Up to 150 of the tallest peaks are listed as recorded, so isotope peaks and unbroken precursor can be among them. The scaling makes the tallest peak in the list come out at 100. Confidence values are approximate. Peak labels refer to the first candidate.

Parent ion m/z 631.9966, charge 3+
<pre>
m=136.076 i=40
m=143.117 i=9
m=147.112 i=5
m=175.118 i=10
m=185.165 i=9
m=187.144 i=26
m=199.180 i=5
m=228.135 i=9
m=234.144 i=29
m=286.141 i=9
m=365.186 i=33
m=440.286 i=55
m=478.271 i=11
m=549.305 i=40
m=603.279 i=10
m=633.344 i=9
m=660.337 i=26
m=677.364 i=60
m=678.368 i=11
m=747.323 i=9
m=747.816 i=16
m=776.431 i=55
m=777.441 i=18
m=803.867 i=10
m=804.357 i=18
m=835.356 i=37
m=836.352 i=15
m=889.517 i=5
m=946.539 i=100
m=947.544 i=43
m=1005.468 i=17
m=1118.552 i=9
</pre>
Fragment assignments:
  136.076 imm Y
  147.112 y1
  228.135 internal NL
  234.144 y2
  365.186 y3
  478.271 y4
  549.305 y5
  660.337 y6-NH3
  677.364 y6
  678.368 y6 iso1
  776.431 y7
  777.441 y7 iso1
  835.356 b7
  836.352 b7 iso1
  889.517 y8
  946.539 y9
  947.544 y9 iso1
  1005.468 b9
  1118.552 b10
Putative peptide: YKDAENNLGLVQALMSK [0.99]
Calculated mass: 1892.9666 Da
Share of listed intensity explained: 74%
Species: Pseudomonas putida
Order not shown by the fragments: Y1-N7

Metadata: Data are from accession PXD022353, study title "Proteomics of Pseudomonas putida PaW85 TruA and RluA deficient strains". Organism of origin: Pseudomonas putida KT2440. Experimental condition: strain: PaW85 (KT2440 isogenic); material: whole cells; genotype: wild type; medium: M9 glucose + casamino acids; time: mid-log phase. Protease used: trypsin. Data acquired on LTQ Orbitrap XL.